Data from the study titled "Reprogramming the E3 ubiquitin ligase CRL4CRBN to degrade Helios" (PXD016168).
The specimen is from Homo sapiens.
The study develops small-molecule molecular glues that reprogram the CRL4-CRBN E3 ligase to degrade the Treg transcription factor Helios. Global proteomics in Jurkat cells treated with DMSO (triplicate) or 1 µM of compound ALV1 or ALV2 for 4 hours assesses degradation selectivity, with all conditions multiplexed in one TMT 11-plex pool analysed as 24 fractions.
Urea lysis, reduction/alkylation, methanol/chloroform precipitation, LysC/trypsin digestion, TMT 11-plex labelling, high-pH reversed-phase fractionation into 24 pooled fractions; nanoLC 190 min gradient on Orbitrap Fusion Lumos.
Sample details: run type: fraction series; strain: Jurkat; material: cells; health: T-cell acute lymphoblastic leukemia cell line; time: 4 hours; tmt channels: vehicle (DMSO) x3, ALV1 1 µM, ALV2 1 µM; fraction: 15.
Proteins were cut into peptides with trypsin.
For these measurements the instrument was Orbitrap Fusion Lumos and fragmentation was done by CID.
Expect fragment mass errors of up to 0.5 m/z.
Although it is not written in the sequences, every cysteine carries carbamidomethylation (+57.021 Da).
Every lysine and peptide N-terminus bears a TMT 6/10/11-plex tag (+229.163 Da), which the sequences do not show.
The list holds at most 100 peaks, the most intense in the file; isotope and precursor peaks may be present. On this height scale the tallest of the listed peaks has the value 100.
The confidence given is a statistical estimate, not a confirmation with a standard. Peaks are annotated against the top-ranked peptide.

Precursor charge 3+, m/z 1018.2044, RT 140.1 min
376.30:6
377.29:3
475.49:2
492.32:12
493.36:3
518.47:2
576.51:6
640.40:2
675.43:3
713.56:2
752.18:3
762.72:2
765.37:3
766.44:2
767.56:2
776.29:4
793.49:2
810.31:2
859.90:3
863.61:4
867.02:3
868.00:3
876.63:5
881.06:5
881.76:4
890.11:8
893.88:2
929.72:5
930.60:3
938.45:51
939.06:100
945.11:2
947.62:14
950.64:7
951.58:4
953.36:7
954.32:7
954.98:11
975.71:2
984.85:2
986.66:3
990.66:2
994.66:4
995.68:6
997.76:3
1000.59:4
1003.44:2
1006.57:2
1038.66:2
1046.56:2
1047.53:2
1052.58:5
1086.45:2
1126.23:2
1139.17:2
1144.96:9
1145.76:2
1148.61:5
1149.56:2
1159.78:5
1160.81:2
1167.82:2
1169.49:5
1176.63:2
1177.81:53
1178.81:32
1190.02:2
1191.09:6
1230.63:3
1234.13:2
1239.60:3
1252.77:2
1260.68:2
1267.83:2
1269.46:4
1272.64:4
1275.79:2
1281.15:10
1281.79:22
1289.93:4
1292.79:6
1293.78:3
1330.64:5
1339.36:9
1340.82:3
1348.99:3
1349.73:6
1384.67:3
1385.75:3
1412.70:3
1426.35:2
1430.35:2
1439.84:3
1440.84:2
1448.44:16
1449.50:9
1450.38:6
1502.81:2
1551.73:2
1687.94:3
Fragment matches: 376.30 -> y1+ +K | 576.51 -> y3+ +TV | 675.43 -> y4+ +V | 863.61 -> y6+ +ST | 950.64 -> y7+ +S | 1177.81 -> y9+ +NI | 1292.79 -> y10+ +N[+0.9840] | 752.18 -> y12++ +PL | 1144.96 -> y19++ | 1252.77 -> y21++ +SE | 492.32 -> b2+ +FD | 765.37 -> b5+ +GSE | 640.40 -> b9++ | 881.06 -> b14++ | 938.45 -> b15++ +N[+0.9840] | 995.68 -> b16++ +N | 1339.36 -> b23++ | 1159.78 -> y9-H2O+ | 1349.73 -> b10-NH3+ | 493.36 -> b2+ isotope | 951.58 -> y7+ isotope | 1178.81 -> y9+ isotope | 1293.78 -> y10+ isotope
Ranked matches:
#1 FDGSENRPFSPSPLN[+0.9840]NISSTVTVK [85%]
#2 FDGSENRPFSPSPLNN[+0.9840]ISSTVTVK [10%]
Positional isomers that this scan does not fully resolve.
Mods: deamidation on N15
Theoretical neutral mass: 3051.5919 Da
Precursor error: -0.2 ppm
Explained intensity: 38%
Bond coverage: 13 of 23
Source protein: Telomere-associated protein RIF1 (RIF1, Q5UIP0)
Residues: 1227-1250
Stretches of unproven order: F1-D2, S4-E5, N6-F9, S10-S12, P13-L14, S19-T20, T22-V23